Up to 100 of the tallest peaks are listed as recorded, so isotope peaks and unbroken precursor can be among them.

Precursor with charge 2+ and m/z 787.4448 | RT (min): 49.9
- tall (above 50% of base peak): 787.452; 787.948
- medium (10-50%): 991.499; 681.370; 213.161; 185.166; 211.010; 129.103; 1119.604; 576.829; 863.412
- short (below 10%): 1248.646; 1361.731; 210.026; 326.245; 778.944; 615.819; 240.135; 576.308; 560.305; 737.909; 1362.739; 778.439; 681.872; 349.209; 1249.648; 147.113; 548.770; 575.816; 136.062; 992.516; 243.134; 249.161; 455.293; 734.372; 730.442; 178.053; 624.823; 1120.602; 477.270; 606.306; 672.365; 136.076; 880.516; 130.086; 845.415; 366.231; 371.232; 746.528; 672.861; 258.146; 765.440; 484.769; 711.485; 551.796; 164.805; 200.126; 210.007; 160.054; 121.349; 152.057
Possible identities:
1. VIIEKKEQEQTTK | 99%
PTMs: none
Error: +1.8 ppm
Matched intensity: 45%
Observed mass: 1572.875 Da
Residues the ladder does not order: none
Ion assignments:
147.113 → y_1 +K
349.209 → y_3 +TT
477.270 → y_4 +Q
606.306 → y_5 +E
734.372 → y_6 +Q
863.412 → y_7 +E
1119.604 → y_9 +KK
560.305 → y_9(2+)
1248.646 → y_10 +E
624.823 → y_10(2+)
1361.731 → y_11 +I
681.370 → y_11(2+)
737.909 → y_12(2+) +I
213.161 → b_2 +VI
326.245 → b_3 +I
455.293 → b_4 +E
711.485 → b_6 +KK
129.103 → y_1-H2O
130.086 → y_1-NH3
551.796 → y_9-NH3(2+)
615.819 → y_10-H2O(2+)
672.365 → y_11-H2O(2+)
185.166 → a_2
778.439 → precursor-H2O(2+)
240.135 → internal EK-H2O
243.134 → internal IE
258.146 → internal EK
371.232 → internal IEK
672.861 → y_11-H2O(2+)+i
681.872 → y_11(2+)+i
778.944 → precursor-H2O(2+)+i
1120.602 → y_9+i
1249.648 → y_10+i
1362.739 → y_11+i

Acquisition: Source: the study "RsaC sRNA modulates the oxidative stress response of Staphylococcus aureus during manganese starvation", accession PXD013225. Taxonomy: Staphylococcus aureus. Enzyme used for proteolysis: trypsin.